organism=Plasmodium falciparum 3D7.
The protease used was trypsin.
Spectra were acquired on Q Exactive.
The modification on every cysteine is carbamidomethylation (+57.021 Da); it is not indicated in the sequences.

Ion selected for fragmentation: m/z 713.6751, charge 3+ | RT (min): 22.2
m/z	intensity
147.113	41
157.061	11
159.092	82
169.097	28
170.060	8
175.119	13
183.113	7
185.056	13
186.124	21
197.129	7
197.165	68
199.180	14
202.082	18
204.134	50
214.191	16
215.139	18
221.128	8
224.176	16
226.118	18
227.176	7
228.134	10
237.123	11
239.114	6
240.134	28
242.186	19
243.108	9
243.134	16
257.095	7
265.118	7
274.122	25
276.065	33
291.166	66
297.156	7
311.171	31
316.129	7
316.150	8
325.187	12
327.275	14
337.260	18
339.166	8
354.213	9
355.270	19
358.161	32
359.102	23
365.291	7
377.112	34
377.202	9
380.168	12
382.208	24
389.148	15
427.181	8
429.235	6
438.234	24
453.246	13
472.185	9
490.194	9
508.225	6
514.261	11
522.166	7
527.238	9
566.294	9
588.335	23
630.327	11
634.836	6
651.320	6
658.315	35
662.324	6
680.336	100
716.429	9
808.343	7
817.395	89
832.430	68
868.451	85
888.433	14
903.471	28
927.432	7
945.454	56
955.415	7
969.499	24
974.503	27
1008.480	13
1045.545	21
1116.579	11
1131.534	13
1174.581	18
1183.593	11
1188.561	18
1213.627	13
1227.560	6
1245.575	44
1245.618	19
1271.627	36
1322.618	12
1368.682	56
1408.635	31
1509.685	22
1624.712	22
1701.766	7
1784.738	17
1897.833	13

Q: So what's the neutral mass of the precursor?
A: Using (m/z − 1.00728) × 3, the mass is 2138.003 Da.

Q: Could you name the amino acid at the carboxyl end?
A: Residue: lysine (K).

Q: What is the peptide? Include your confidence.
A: KIICDTYGGWGAHGGGAFSGK, probability 0.99

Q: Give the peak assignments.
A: 680.336 [y8] | 817.395 [y9] | 159.092 [W immonium] | 291.166 [y3] | 945.454 [y11] | 204.134 [y2] | 1245.575 [y14] | 147.113 [y1] | 377.112 [CDT internal] | 276.065 [CD internal] | 1408.635 [y15] | 274.122 [IC internal] | 438.234 [y4] | 359.102 [CDT-H2O internal] | 1624.712 [y17] | 1509.685 [y16] | 186.124 [y2-H2O] | 242.186 [b2] | 355.270 [b3] | 337.260 [b3-H2O] | 1188.561 [y13] | 1784.738 [y18] | 214.191 [a2] | 224.176 [b2-H2O] | 389.148 [ICD internal] | 199.180 [II-CO internal] | 888.433 [y10] | 327.275 [a3] | 1008.480 [b9] | 1131.534 [y12] | 1897.833 [y19] | 1322.618 [b12] | 630.327 [b5] | 237.123 [TY-CO internal] | 566.294 [y6] | 490.194 [ICDT internal] | 243.108 [GGGA internal] | 1701.766 [b17] | 265.118 [TY internal] | 227.176 [II internal] | 1227.560 [y14-H2O] | 662.324 [y8-H2O]

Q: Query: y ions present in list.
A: y1, y2, y3, y4, y6, y8, y9, y10, y11, y12, y13, y14, y15, y16, y17, y18 and y19.

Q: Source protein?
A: S-adenosylmethionine synthase (PF3D7_0922200, Q7K6A4), residues 261 to 281.